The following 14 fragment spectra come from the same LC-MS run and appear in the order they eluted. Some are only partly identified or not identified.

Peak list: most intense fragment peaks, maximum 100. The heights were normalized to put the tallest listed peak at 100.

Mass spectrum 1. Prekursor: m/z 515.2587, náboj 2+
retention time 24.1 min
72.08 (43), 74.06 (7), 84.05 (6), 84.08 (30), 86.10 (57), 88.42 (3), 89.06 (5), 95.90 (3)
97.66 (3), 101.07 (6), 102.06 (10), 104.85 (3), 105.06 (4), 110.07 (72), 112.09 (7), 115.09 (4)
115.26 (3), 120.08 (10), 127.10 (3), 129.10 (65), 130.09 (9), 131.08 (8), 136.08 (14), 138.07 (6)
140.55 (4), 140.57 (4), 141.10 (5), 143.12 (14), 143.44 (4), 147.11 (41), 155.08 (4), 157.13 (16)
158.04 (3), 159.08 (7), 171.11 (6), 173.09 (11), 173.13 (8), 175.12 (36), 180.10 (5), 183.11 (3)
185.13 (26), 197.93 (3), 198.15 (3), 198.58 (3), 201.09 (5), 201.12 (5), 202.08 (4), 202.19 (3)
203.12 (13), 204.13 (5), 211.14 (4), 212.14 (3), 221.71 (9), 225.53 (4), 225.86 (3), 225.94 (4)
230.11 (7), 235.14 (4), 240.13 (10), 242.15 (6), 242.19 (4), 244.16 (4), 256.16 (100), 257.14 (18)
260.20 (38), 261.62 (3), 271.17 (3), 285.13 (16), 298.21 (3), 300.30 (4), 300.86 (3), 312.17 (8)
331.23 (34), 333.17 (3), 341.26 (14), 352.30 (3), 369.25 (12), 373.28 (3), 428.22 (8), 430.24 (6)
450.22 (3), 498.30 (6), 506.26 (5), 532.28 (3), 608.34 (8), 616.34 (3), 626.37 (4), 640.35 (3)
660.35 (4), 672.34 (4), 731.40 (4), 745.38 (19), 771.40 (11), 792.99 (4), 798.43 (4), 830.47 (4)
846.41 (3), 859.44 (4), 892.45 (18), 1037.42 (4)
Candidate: HFEQAIER
Est. probability: 40%
Other possibilities: none
Fragment annotation: immonium E-H2O (84.05), immonium L/I (86.10), immonium Q (101.07), immonium E (102.06), immonium H (110.07), immonium R-NH3 (112.09), immonium F (120.08), y1 (175.12), a2 (257.14), b2 (285.13), y5 (616.34), y6 (745.38), y7 (892.45)

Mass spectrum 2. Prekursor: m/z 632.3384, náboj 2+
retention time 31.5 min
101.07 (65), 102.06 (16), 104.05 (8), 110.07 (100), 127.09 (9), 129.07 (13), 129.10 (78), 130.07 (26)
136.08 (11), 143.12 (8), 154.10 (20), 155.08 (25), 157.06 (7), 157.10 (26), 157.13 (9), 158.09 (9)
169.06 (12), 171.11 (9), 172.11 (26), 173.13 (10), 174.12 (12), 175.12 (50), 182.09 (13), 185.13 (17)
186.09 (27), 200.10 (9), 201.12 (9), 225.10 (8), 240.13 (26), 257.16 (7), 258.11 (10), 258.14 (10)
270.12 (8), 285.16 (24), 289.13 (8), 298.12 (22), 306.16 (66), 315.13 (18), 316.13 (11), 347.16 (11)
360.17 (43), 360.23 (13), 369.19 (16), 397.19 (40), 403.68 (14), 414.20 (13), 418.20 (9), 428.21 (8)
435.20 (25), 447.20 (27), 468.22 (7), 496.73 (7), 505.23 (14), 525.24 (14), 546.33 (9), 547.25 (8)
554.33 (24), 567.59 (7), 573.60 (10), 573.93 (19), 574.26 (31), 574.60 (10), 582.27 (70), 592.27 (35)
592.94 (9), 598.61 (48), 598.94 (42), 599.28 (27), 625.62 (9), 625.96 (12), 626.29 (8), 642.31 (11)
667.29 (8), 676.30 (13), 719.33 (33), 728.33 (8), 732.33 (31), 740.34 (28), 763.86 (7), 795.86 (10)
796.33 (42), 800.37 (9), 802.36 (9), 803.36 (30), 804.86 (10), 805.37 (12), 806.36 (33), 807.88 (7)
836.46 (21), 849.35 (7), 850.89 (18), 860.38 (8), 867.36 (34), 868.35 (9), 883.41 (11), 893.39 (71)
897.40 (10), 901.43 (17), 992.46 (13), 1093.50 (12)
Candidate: no confident match

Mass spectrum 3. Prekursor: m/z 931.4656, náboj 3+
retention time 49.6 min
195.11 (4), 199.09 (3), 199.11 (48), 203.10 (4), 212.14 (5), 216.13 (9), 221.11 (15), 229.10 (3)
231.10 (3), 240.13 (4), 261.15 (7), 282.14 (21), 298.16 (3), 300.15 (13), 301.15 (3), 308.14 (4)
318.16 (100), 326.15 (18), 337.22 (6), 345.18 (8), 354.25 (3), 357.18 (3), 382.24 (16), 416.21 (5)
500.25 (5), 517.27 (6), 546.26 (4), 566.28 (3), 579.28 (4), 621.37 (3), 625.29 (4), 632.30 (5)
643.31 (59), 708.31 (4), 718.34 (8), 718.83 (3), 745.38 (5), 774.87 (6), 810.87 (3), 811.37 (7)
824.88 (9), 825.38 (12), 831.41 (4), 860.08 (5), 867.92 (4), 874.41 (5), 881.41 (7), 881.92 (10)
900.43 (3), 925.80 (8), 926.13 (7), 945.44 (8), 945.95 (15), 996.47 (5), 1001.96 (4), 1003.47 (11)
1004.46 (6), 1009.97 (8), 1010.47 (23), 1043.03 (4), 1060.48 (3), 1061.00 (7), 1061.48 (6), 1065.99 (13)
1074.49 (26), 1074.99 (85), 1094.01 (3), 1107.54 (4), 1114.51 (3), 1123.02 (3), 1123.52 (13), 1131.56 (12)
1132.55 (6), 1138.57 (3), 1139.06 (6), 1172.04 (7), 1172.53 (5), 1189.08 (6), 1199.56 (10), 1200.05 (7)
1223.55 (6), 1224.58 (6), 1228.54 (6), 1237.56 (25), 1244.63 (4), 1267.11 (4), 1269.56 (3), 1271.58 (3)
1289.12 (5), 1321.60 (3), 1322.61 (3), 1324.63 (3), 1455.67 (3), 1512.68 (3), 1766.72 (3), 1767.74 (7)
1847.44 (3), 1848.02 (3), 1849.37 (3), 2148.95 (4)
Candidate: unknown
A peptide near this m/z would explain some peaks: KGPVPAATNGCTGDANGHLQEEPPMPTT, charge 3, m/z 930.76; its peaks: y2 (221.11), y3 (318.16), b4 (382.24), y5 (546.26), b7 (621.37), y6 (643.31)

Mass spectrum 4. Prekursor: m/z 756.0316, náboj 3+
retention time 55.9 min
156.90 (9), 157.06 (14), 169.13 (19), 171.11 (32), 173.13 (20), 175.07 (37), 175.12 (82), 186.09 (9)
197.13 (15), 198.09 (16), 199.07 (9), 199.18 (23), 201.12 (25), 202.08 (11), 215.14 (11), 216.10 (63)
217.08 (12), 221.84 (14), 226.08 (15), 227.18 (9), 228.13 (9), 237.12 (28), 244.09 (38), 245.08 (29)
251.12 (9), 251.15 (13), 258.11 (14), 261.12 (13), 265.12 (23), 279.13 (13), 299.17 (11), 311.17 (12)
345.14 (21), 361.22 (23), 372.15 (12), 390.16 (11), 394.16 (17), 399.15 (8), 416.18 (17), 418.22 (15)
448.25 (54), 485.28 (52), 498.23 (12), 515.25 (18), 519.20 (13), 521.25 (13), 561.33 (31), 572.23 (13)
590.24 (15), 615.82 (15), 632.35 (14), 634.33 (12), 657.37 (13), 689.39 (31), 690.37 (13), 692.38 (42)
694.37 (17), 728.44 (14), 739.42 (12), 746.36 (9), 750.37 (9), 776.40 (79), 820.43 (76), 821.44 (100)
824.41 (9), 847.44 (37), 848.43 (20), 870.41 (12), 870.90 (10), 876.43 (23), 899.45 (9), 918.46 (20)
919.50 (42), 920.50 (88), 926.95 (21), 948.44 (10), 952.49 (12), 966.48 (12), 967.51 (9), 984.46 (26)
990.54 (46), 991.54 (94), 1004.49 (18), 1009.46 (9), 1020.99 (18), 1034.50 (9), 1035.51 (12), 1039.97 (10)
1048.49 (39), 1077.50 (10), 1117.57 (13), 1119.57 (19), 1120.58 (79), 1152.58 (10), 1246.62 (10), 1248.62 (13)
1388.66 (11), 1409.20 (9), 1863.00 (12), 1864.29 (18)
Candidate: not identified
A peptide near this m/z would explain some peaks: SSSQEAVQMLSSVR, charge 2, m/z 754.87; its peaks: b2 (175.07), y1 (175.12), y3 (361.22), b4 (390.16), y4 (448.25), b5 (519.20), y5 (561.33), b6 (590.24), y6 (692.38), y7 (820.43), y8 (919.50), y9 (990.54)

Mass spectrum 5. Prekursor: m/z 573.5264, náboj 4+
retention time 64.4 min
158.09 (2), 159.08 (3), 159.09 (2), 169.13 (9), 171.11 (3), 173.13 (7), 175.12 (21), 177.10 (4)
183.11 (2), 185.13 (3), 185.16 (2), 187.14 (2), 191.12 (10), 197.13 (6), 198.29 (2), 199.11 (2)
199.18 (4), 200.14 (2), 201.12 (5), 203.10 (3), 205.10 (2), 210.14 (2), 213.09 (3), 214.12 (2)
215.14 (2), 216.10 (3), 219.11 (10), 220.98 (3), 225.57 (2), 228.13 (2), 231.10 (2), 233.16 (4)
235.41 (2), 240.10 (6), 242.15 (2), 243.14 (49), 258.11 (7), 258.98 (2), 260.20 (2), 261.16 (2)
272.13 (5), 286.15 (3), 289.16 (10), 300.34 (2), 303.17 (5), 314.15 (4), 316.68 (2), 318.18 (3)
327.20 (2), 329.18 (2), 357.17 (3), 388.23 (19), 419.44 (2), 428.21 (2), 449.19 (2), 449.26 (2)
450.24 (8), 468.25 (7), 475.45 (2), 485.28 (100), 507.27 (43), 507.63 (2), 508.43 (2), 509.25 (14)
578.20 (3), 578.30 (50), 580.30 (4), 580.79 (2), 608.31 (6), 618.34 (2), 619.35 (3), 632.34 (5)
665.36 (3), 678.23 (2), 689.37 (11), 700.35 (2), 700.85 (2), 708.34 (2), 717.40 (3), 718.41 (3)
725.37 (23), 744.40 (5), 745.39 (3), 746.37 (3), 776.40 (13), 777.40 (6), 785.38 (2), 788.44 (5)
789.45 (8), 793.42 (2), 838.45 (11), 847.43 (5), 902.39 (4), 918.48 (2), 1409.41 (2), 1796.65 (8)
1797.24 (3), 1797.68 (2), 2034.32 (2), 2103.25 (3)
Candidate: no peptide assigned

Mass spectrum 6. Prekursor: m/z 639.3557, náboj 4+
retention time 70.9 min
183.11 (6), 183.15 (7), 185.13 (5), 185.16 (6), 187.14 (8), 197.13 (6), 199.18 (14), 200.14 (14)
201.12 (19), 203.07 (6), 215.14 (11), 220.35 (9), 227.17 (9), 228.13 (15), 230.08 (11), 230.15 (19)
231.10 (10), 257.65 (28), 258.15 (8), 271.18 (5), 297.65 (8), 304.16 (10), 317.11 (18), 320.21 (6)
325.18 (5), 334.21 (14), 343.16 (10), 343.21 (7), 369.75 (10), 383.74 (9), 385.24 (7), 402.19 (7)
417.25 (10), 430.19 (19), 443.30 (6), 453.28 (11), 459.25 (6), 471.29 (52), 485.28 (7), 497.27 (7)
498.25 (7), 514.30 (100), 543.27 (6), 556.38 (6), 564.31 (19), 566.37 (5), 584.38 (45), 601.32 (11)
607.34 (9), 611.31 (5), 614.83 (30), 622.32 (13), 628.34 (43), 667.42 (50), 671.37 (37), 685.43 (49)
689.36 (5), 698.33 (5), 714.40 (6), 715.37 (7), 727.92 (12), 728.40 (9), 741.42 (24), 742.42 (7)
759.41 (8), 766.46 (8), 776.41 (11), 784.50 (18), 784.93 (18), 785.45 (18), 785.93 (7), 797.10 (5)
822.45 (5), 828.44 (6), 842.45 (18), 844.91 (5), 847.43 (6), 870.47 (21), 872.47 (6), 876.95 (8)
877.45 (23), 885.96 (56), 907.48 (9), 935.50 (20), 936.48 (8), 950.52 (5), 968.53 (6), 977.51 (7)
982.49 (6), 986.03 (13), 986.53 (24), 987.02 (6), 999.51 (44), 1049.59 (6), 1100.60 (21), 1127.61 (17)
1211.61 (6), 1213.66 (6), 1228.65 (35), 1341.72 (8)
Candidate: none found

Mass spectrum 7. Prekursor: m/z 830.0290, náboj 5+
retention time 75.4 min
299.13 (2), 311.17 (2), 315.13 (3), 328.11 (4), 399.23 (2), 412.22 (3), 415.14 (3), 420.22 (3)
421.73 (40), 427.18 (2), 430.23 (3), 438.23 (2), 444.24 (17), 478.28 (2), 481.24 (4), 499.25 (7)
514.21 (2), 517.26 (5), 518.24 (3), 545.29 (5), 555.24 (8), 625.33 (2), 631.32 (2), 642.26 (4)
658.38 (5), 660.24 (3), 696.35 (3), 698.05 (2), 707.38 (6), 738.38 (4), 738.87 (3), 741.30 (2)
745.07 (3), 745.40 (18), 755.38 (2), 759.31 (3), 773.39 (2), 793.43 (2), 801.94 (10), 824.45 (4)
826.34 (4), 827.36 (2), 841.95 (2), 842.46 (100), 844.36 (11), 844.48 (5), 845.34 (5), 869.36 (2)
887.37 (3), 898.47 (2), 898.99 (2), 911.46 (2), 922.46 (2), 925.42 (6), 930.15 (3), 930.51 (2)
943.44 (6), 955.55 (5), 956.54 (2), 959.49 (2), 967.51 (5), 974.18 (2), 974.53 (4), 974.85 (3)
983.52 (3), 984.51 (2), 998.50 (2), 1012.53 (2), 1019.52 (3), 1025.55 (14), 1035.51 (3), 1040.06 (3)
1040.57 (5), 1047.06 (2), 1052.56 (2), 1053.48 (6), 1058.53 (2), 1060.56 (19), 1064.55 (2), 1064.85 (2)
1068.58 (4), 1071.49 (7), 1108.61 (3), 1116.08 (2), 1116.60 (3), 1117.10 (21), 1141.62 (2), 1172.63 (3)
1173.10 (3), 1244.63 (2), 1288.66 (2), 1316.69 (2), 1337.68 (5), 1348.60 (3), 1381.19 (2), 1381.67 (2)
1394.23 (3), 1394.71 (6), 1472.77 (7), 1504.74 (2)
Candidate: no peptide assigned

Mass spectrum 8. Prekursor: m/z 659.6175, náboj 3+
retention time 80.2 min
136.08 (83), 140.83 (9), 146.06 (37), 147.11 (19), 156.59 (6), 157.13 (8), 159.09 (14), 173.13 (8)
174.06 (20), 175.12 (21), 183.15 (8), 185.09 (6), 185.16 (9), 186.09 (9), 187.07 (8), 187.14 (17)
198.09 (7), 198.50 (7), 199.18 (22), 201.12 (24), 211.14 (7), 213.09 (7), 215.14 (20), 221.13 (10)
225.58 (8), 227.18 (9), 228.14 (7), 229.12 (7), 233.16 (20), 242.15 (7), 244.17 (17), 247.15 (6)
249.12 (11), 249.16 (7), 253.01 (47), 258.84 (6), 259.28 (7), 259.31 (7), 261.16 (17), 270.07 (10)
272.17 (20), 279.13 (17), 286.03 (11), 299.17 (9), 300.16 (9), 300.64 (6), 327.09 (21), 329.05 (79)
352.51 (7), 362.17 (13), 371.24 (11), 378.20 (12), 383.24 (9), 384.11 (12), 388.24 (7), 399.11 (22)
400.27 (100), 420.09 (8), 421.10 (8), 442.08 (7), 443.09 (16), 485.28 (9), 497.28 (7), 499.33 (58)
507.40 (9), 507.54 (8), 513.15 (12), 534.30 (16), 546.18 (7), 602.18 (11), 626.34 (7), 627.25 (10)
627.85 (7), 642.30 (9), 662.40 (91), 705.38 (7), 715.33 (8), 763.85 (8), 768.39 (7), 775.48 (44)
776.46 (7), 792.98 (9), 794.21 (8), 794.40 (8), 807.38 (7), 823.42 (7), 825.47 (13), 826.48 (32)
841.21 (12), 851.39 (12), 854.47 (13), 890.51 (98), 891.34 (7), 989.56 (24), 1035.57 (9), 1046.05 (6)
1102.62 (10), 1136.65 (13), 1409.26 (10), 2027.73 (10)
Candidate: no reliable match

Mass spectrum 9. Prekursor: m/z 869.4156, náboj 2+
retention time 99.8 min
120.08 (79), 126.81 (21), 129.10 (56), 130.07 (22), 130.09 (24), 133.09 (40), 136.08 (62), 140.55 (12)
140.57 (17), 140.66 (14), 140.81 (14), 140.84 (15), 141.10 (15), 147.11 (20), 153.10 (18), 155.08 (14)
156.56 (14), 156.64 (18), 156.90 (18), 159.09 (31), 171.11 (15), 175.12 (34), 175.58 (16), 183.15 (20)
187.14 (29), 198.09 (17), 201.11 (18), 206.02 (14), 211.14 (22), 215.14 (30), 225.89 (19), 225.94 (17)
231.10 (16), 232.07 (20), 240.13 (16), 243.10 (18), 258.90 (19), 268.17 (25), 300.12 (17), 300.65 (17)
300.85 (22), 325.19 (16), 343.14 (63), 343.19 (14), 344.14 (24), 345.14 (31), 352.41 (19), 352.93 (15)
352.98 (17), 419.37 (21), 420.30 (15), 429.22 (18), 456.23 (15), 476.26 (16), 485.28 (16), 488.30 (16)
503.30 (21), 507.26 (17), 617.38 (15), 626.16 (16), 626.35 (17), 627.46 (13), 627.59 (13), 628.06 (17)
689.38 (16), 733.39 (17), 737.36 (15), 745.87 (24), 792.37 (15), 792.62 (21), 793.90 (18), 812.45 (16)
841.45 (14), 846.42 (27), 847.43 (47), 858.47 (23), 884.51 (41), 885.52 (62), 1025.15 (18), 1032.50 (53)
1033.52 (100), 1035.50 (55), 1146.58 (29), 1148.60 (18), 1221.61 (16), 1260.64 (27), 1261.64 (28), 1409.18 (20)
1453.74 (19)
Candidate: unassigned

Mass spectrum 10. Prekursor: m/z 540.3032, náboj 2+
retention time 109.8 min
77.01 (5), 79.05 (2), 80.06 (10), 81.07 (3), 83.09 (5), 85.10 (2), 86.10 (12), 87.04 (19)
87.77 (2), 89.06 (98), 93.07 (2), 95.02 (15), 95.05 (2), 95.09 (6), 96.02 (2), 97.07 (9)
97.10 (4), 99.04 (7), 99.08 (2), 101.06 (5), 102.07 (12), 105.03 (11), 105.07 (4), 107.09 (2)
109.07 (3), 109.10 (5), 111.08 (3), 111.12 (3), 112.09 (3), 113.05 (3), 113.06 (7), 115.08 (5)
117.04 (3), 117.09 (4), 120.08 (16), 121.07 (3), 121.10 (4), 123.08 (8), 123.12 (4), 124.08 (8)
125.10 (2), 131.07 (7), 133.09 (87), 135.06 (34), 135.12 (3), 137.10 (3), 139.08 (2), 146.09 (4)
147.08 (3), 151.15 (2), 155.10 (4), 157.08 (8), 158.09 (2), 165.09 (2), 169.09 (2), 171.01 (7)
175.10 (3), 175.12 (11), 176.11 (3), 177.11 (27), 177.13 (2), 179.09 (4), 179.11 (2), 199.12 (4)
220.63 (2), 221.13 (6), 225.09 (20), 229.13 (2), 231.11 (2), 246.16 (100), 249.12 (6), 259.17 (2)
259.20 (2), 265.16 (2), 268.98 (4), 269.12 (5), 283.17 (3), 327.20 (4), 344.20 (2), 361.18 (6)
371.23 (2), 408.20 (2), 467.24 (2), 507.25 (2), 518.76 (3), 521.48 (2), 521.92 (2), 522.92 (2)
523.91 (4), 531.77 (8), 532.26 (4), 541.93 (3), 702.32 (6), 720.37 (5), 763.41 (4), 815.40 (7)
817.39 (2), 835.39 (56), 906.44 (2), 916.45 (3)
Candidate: not identified

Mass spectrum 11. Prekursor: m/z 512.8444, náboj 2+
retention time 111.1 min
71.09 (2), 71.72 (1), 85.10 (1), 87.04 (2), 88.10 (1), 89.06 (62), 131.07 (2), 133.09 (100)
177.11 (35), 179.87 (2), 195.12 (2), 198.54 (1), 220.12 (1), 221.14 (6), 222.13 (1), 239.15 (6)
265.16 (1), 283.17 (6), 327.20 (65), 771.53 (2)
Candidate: unknown

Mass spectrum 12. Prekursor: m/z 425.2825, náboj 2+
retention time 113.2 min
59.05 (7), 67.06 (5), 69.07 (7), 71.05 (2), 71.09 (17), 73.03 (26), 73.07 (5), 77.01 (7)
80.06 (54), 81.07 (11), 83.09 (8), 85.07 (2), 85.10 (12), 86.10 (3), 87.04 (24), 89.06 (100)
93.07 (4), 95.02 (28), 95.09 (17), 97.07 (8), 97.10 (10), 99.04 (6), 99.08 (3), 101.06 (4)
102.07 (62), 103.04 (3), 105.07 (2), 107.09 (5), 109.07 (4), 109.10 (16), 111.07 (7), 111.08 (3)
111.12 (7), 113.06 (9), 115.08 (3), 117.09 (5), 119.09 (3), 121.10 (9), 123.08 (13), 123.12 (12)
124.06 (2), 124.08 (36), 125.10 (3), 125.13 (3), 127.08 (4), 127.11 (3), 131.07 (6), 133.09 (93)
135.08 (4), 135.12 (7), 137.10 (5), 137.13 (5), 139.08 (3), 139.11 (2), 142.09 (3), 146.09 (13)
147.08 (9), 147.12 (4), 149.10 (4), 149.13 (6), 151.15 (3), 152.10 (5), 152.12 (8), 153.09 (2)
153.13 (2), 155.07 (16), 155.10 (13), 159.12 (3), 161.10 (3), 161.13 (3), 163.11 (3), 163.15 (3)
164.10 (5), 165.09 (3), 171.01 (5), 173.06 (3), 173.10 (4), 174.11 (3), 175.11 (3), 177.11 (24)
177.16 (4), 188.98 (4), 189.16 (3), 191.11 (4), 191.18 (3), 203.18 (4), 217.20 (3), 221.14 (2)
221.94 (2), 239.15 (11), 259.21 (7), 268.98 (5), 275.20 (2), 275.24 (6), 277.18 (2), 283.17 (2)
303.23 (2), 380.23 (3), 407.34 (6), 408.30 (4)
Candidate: no reliable match

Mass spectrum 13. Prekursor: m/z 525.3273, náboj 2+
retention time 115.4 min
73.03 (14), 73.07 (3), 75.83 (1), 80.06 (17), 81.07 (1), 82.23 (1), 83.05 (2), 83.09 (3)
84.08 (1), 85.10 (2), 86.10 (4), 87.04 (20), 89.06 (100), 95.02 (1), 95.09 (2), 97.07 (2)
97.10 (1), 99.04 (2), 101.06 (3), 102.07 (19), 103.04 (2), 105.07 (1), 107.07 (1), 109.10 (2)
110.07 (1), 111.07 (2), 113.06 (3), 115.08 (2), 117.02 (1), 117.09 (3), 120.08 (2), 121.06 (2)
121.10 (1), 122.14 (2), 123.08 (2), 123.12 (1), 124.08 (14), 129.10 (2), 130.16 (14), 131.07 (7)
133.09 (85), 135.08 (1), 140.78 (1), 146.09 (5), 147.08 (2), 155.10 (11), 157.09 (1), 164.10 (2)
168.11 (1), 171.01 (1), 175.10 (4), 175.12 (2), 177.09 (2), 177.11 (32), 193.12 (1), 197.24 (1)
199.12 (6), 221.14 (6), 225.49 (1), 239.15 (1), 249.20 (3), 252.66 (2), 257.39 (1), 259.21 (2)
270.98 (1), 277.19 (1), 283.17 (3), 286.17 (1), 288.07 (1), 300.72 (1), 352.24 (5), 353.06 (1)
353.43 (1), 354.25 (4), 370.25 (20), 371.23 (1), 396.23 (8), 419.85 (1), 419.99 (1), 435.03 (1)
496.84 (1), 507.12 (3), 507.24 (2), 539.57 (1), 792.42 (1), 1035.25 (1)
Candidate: no confident match

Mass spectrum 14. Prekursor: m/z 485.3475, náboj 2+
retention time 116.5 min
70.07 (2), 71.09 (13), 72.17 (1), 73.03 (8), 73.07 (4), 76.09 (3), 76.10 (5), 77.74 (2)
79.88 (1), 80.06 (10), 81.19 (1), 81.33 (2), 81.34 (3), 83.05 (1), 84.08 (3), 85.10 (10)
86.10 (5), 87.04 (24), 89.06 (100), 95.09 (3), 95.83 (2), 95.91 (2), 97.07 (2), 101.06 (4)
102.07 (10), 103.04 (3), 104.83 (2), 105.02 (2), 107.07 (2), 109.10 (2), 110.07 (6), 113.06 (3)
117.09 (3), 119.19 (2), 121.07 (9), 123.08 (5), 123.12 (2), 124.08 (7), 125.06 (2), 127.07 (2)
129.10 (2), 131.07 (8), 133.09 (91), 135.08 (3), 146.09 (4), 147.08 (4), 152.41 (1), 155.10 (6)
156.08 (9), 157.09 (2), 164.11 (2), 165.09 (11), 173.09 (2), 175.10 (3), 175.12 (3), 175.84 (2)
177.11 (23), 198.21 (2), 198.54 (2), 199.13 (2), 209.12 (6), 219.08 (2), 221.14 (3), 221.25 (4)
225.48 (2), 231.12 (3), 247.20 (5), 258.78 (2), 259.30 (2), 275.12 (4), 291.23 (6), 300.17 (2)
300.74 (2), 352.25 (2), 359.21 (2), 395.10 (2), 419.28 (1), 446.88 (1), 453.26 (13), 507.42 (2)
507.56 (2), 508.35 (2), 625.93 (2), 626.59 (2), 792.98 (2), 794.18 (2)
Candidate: none found

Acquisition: This one is from Homo sapiens. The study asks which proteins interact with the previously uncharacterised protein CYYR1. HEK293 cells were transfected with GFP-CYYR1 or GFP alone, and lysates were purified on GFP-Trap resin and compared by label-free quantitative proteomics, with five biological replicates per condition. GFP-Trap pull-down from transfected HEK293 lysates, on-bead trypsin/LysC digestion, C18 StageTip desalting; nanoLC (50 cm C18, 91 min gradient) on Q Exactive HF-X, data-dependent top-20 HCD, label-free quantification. The protease here was trypsin. Fragmentation: HCD; instrument: Q Exactive HF-X.